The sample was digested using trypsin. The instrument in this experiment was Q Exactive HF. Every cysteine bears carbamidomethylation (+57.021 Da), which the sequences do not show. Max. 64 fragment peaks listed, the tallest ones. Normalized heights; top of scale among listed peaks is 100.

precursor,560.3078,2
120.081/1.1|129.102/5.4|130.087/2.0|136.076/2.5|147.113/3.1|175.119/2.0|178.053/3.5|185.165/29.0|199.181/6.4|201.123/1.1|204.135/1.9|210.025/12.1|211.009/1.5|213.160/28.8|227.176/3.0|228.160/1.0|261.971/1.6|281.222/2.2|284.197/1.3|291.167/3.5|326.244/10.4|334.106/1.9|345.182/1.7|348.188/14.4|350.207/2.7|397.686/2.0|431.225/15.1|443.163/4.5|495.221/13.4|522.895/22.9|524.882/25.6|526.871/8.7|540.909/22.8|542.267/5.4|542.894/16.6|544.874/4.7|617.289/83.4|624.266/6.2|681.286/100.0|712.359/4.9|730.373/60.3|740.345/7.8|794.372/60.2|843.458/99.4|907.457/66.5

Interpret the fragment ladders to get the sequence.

The precursor is at m/z 560.3078, its charge is 2+, and its neutral mass is 1118.601 Da.

y ladder, read from the C-terminal end, beginning with water plus a proton (19.018):
y1 147.113: +128.095 = K
y2 204.135: +57.022 = G
y3 291.167: +87.032 = S
y4 348.188: +57.021 = G
y5 495.221: +147.033 = M(+15.99)
y6 624.266: +129.045 = E
y7 681.286: +57.020 = G
y8 794.372: +113.086 = L/I
y9 907.457: +113.085 = L/I
MH+ minus the last y ion: 212.15 = a gap (could be L/I + V, in either order)

We read the b series from the N-terminus, starting from a proton (1.007):
b2 213.160: +212.153 = a gap (could be L/I + V, in either order)
b3 326.244: +113.084 = L/I

Putting the steps together: [212.153]LLGEM[Oxidation]GSGK. This is not a full sequence. I and L are not distinguished.

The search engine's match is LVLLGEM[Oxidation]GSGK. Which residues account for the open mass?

- LV: calculated 212.152, observed 212.153
Whole peptide: calculated 1118.601 Da, measured 1118.601.

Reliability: 99%
Fragment ions: y1-H2O = 129.102; y1-NH3 = 130.087; y1 = 147.113; a2 = 185.165; internal LL-CO = 199.181; y2 = 204.135; b2 = 213.160; internal LL = 227.176; internal LLG = 284.197; y3 = 291.167; b3 = 326.244; internal GEM[Oxidation] = 334.106; y4 = 348.188; y8(2+) = 397.686; y5-CH4SO = 431.225; y5 = 495.221; y7-CH4SO = 617.289; y6 = 624.266; y7 = 681.286; y8-CH4SO = 730.373; y8 = 794.372; y9-CH4SO = 843.458; y9 = 907.457